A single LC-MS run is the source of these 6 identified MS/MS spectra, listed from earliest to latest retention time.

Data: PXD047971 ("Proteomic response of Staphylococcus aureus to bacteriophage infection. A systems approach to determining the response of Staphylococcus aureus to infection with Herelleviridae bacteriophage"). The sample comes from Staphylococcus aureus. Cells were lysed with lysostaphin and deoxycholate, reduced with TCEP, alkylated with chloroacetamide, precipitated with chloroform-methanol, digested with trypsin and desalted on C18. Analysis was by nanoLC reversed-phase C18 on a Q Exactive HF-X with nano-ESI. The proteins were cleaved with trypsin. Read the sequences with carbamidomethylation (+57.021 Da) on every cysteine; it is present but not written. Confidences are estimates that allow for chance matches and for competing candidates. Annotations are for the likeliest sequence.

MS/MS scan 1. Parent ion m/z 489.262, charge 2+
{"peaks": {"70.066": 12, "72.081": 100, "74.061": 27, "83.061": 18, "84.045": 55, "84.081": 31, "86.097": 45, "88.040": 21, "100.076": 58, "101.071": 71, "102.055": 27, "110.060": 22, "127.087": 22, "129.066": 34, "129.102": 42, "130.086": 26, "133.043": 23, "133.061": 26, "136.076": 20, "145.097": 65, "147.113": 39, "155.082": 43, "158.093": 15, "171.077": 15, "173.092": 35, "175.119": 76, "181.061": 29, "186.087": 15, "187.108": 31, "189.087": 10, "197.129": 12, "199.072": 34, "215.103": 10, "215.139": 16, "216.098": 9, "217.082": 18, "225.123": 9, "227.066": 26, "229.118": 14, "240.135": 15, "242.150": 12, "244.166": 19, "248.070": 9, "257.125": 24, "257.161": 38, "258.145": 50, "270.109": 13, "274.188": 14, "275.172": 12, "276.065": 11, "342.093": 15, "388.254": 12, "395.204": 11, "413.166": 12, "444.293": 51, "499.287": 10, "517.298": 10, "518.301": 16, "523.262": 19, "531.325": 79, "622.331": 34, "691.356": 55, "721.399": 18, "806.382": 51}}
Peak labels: 175.12 y1 | 395.20 y3 | 523.26 y4 | 622.33 y5 | 721.40 y6 | 129.07 b2 | 257.13 b3 | 158.09 y1-NH3 | 101.07 a2 | 72.08 imm. V | 84.05 imm. Q-NH3 | 136.08 imm. Y
Rank 1: AGQVVQYGR
Confidence in the match: 0.99
Could also be: nothing close
Order not fixed by the main ion series: A1-G2, Y7-G8

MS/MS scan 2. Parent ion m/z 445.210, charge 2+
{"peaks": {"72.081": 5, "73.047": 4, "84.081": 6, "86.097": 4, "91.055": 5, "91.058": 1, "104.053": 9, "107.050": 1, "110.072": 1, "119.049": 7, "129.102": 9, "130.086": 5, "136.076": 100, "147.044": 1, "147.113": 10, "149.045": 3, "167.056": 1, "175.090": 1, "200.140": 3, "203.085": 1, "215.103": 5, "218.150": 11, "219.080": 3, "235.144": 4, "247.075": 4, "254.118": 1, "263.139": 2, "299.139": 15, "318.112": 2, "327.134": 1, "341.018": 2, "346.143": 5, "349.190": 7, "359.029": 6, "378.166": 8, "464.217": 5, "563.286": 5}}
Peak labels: 147.11 y1 | 218.15 y2 | 349.19 y3 | 464.22 y4 | 563.29 y5 | 327.13 b2 | 129.10 y1-H2O | 130.09 y1-NH3 | 200.14 y2-H2O | 299.14 a2 | 175.09 internal-MA-CO | 203.09 internal-MA | 215.10 internal-VD | 219.08 internal-DM-CO | 235.14 internal-YV-CO | 247.08 internal-DM | 263.14 internal-YV | 318.11 internal-DMA | 346.14 internal-VDM | 378.17 internal-YVD | 72.08 imm. V | 84.08 imm. K-NH3 | 104.05 imm. M | 136.08 imm. Y
Rank 1: YYVDMAK
Confidence in the match: 0.99
Could also be: nothing close
Order not fixed by the main ion series: none

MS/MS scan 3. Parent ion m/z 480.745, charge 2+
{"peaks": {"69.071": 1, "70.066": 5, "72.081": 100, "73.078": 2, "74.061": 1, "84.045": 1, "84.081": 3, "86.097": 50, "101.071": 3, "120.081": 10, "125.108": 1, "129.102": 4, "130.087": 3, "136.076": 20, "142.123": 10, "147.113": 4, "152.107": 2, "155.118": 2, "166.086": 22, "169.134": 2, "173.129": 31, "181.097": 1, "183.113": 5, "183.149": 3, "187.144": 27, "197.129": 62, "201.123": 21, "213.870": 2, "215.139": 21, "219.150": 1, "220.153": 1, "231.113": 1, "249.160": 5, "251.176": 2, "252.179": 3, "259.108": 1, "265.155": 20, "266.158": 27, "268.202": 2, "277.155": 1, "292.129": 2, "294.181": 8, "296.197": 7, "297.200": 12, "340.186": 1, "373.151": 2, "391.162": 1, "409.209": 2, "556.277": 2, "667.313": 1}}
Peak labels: 147.11 y1 | 294.18 y2 | 409.21 y3 | 556.28 y4 | 277.16 b2 | 667.31 b5 | 129.10 y1-H2O | 130.09 y1-NH3 | 249.16 a2 | 391.16 internal-QFD | 84.05 imm. Q-NH3 | 84.08 imm. K-NH3 | 86.10 imm. L/I | 101.07 imm. Q | 120.08 imm. F | 136.08 imm. Y
Rank 1: LYQFDFK
Confidence in the match: 0.99
Could also be: nothing close
Order not fixed by the main ion series: L1-Y2

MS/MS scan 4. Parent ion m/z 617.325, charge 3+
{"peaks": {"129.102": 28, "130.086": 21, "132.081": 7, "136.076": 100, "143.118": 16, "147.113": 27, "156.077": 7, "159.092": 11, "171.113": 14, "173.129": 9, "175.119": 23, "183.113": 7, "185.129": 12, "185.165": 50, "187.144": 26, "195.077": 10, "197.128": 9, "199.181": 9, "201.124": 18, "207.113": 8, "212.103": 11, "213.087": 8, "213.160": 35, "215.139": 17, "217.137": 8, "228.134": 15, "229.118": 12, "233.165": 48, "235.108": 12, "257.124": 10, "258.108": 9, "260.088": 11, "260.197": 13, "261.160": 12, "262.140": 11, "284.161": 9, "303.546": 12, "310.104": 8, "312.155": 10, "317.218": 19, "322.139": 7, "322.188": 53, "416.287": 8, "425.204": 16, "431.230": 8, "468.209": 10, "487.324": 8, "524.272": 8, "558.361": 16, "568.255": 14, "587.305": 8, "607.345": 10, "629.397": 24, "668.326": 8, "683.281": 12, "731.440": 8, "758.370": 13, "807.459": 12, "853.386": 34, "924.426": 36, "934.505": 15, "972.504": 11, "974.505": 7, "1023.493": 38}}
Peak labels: 147.11 y1 | 260.20 y2 | 317.22 y3 | 416.29 y4 | 487.32 y5 | 558.36 y6 | 629.40 y7 | 258.11 b2 | 129.10 y1-H2O | 130.09 y1-NH3 | 468.21 b4-H2O | 668.33 b6-H2O | 228.13 internal-AVG | 260.09 internal-SGD | 136.08 imm. Y
Rank 1: QEIDTVYSGDIAAAVGLK
Confidence in the match: 0.90
Could also be: nothing close
Order not fixed by the main ion series: Q1-E2, I3-I11

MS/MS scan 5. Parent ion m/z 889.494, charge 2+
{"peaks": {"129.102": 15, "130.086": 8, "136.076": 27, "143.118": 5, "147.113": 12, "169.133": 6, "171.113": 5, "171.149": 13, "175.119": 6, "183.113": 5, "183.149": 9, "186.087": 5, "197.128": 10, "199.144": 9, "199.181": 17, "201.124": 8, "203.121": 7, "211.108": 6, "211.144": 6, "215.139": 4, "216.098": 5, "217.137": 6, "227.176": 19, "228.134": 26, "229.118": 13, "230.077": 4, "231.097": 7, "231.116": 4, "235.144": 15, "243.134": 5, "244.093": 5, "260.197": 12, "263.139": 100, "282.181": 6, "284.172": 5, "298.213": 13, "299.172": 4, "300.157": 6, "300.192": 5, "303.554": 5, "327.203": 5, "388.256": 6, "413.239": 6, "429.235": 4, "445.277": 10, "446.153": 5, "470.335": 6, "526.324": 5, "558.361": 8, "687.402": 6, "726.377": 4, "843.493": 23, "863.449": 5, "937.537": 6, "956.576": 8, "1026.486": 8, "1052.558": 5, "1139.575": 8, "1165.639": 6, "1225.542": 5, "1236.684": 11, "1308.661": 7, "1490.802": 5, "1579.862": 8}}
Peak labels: 147.11 y1 | 284.17 y2 | 726.38 y6 | 1026.49 y9 | 1139.58 y10 | 227.18 b2 | 298.21 b3 | 526.32 b5 | 129.10 y1-H2O | 130.09 y1-NH3 | 199.18 a2
Rank 1: LIAVEILNADLEEAHK
Confidence in the match: 0.90
Could also be: nothing close
Order not fixed by the main ion series: V4-E5, N8-D10, L11-A14
Probable second peptide in the scan: VYTNDDLIGVELGGALK, charge 2, m/z 888.97; its peaks: 260.20 y2 | 263.14 b2 | 388.26 y4 | 445.28 y5 | 558.36 y6 | 687.40 y7 | 843.49 y9 | 956.58 y10

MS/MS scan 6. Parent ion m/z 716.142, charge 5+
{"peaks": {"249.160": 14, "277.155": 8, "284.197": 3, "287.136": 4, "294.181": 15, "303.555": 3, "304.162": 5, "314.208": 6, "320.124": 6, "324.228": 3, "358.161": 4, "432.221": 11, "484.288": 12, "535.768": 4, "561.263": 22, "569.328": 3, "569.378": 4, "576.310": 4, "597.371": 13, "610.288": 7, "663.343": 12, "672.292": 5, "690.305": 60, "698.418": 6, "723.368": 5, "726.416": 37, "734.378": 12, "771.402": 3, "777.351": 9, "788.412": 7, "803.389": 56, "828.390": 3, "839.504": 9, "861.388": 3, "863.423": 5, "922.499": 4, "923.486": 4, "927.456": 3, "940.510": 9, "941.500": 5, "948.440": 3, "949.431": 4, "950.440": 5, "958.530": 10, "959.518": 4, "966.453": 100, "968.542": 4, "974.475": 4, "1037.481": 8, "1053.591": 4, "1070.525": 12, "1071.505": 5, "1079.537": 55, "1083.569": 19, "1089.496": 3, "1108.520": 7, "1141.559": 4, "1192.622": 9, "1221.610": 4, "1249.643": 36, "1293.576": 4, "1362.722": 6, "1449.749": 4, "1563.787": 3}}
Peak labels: 294.18 y2 | 1070.53 y9 | 535.77 y9^2+ | 1141.56 y10 | 484.29 b4 | 597.37 b5 | 726.42 b6 | 839.50 b7 | 968.54 b8 | 1083.57 b9 | 277.16 y2-NH3 | 1071.51 y19-NH3^2+ | 569.38 a5 | 698.42 a6
Rank 1: RDIVLELEDMGFDIEASHHEVAPGQHEIDFK
Confidence in the match: 0.90
Could also be: nothing close
Order not fixed by the main ion series: R1-V4, M10-V21, P23-D29, F30-K31
Probable second peptide in the scan: FGIPSYYVIASSEASSNLSR, charge 3, m/z 716.69; its peaks: 576.31 y5 | 663.34 y6 | 734.38 y7 | 828.39 b7 | 863.42 y8 | 927.46 b8 | 1037.48 y10 | 1108.52 y11 | 1221.61 y12